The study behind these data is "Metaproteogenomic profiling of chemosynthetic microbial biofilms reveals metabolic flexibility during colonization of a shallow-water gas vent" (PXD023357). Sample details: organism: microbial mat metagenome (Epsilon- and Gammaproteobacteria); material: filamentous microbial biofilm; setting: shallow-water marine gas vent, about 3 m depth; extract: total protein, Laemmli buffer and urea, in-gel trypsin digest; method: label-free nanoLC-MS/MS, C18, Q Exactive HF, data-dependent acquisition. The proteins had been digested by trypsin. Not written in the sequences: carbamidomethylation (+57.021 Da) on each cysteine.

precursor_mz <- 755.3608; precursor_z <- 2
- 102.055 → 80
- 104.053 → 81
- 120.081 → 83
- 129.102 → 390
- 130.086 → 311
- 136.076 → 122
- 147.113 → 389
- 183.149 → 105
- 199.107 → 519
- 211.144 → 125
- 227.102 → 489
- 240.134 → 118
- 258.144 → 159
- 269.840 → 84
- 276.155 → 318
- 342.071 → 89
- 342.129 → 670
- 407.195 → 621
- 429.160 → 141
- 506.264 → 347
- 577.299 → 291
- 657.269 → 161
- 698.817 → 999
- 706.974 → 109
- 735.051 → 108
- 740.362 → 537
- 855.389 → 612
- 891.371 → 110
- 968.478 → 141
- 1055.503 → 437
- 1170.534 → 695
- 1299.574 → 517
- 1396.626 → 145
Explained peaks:
  147.113 y1 +K
  276.155 y2 +E
  407.195 y3 +M
  506.264 y4 +V
  577.299 y5 +A
  740.362 y6 +Y
  855.389 y7 +D
  968.478 y8 +I
  1055.503 y9 +S
  1170.534 y10 +D
  1299.574 y11 +E
  1396.626 y12 +P
  698.817 y12^2
  211.144 b2 +IP
  129.102 y1-H2O
  130.086 y1-NH3
  258.144 y2-H2O
  183.149 a2
  199.107 int PE-CO
  227.102 int PE
  342.129 int PED
  429.160 int PEDS
  657.269 int PEDSID
  102.055 E immonium
  104.053 M immonium
  136.076 Y immonium
Candidate: IPEDSIDYAVMEK
Est. probability: 99%
Precursor mass error: +0.1 ppm; Bond coverage: 12 of 12